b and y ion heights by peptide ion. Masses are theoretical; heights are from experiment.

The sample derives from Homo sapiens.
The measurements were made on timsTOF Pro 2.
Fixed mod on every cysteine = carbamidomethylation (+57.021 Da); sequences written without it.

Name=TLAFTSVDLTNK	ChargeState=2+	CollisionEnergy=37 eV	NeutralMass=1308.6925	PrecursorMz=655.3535
         M/Z    intensity   Annotation
     215.139           81           b2
     261.156           35           y2
     286.176           40           b3
     362.203           77           y3
     433.245           17           b4
     475.287           61           y4
     590.314           63           y5
     689.383           53           y6
     776.415           98           y7
     835.420           25           b8
     877.463           41           y8
    1024.531           58           y9
    1095.568          100          y10

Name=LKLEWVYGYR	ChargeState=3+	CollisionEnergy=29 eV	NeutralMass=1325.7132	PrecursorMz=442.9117
         M/Z    intensity   Annotation
     338.182           35           y2
     355.270           15           b3
     395.204           50           y3
     558.267          100           y4
     657.336           33           y5
     670.392           29           b5
     769.461           37           b6
     843.415           26           y6
     972.457           21           y7

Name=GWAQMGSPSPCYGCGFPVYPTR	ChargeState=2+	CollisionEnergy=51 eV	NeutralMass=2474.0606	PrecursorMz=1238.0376
         M/Z    intensity   Annotation
     244.108          100           b2
     373.219           82           y3
     443.204           76           b4
     536.283           69           y4
     574.244           49           b5
     631.266           49           b6
     635.351           42           y5
     718.298           48           b7
     732.404           61           y6
     902.383           53           b9
    1153.546           54          y10
    1159.466           71          b11
    1316.609           16          y11
    1322.529           59          b12
    1476.640           52          y12

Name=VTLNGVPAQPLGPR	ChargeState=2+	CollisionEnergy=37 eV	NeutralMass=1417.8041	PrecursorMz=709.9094
         M/Z    intensity   Annotation
     428.250            9           b4
     442.277            8           y4
     485.272           11           b5
     539.330            7           y5
     584.340           11           b6
     667.389            8           y6
     738.426           13           y7
     835.478          100           y8
     880.489            8           b9
     934.547            9           y9
     977.541            6          b10
     991.568           22          y10
    1105.611            9          y11

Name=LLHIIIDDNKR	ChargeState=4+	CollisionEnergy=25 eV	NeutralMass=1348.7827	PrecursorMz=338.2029
         M/Z    intensity   Annotation
     303.214           25           y2
     364.234           26           b3
     417.257           54           y3
     477.318           29           b4
     532.284           26           y4
     590.402           37           b5
     647.311          100           y5
     760.395           73           y6
     873.479           28           y7
     986.563           25           y8

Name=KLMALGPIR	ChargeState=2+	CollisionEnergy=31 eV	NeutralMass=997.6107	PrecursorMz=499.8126
         M/Z    intensity   Annotation
     385.256           33           y3
     442.277           39           y4
     444.264           37           b4
     555.361           36           y5
     614.369           42           b6
     626.398          100           y6
     757.439           86           y7
     870.523           47           y8

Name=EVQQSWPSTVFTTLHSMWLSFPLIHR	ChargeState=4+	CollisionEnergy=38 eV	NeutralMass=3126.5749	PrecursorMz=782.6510
         M/Z    intensity   Annotation
     312.178           59           y2
     318.203           65       y5(2+)
     357.177           58           b3
     391.737           78       y6(2+)
     425.262           37           y3
     435.253           18       y7(2+)
     485.235           48           b4
     491.795           24       y8(2+)
     538.346           42           y4
     572.267           44           b5
     635.399          100           y5
     693.871           59      y11(2+)
     758.347           41           b6
     762.401           71      y12(2+)
     782.467           48           y6
     818.943           44      y13(2+)
     869.466           40      y14(2+)
     869.499           58           y7
     871.431           31      b15(2+)
     919.990           56      y15(2+)
     982.583           50           y8
     993.525           84      y16(2+)
    1043.479           26           b9
    1093.583           45      y18(2+)
    1130.049           30      b19(2+)
    1137.099           38      y19(2+)
    1142.548           26          b10
    1168.663           32           y9
    1185.625           94      y20(2+)
    1289.616           27          b11
    1299.703           51          y10
    1386.735            5          y11
    1523.794           38          y12

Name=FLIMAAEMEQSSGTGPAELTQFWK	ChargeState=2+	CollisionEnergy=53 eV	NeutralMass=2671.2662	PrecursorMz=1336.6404
         M/Z    intensity   Annotation
     333.192          100           y2
     480.261           41           y3
     576.321           24           b5
     608.319           53           y4
     647.359           51           b6
     709.367           36           y5
     776.401           57           b7
     822.451           38           y6
     951.493           44           y7
    1119.583           36           y9
    1164.543           54          b10
    1176.605           30          y10
    1251.575           46          b11
    1334.674           32          y12
    1421.706           47          y13